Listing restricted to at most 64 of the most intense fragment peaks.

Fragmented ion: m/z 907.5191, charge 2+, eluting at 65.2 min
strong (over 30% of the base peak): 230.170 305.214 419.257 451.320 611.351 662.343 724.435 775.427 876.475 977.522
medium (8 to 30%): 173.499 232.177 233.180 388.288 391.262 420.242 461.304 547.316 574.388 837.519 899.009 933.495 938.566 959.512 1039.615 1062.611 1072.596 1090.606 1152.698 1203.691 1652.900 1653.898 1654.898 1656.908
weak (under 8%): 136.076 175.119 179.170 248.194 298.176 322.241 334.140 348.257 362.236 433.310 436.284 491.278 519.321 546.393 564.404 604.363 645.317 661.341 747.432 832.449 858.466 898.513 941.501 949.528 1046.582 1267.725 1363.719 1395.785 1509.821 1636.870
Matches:
  (tmtpro)-NQDLTTILC(cam)K(tmtpro) [99%]
Formula: C66[13C]14H138N16[15N]4O24S; Precursor mass error: -1.6 ppm; Matched intensity: 71%; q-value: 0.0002
Peak labels:
mz,ion
305.21,whole tag
391.26,a1
419.26,b1
433.31,y1-H2O
451.32,y1
519.32,a2
547.32,b2
611.35,y2
645.32,b3-NH3
662.34,b3
724.44,y3
747.43,a4
775.43,b4
837.52,y4
858.47,b5-H2O
876.48,b5
898.51,prec-H2O^2+
899.01,prec-NH3^2+
938.57,y5
949.53,a6
959.51,b6-H2O
977.52,b6
1039.62,y6
1062.61,a7
1072.60,b7-H2O
1090.61,b7
1152.70,y7
1203.69,b8
1267.73,y8
1363.72,b9
1395.79,y9

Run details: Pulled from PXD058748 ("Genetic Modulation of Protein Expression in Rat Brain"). The sample derives from Rattus norvegicus. Digested with trypsin. Spectra were recorded on Orbitrap Fusion using HCD fragmentation.